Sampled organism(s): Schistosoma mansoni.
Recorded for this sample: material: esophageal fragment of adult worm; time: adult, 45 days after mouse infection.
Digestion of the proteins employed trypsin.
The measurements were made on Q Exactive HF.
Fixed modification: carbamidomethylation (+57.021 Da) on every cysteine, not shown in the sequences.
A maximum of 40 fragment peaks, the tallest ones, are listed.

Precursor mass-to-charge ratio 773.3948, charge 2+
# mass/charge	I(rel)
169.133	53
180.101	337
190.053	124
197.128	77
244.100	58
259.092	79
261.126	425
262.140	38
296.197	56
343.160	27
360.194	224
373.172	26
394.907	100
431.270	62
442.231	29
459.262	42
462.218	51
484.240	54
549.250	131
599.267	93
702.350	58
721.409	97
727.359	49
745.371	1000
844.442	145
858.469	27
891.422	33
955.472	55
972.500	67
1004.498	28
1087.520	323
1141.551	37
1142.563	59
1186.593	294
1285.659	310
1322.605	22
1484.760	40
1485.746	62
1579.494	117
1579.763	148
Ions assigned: y2 = 262.14 | y4 = 462.22 | y5 = 549.25 | y7 = 745.37 | y8 = 844.44 | y9 = 972.50 | y10 = 1087.52 | y11 = 1186.59 | y12 = 1285.66 | b2 = 261.13 | b3 = 360.19 | b4 = 459.26 | b6 = 702.35 | y3-H2O = 373.17 | y7-H2O = 727.36 | y9-NH3 = 955.47 | b2-CH4SO = 197.13 | b3-CH4SO = 296.20 | a4 = 431.27 | internal-VDQ = 343.16 | internal-VVDQ = 442.23 | internal-PVSAE = 484.24 | internal-PVSAED = 599.27
Suggested sequence: LM[Oxidation]VVDQVPVSAEDK 0.99
Error: -0.4 ppm
Share of listed intensity explained: 72%
Bond coverage: 9 of 13
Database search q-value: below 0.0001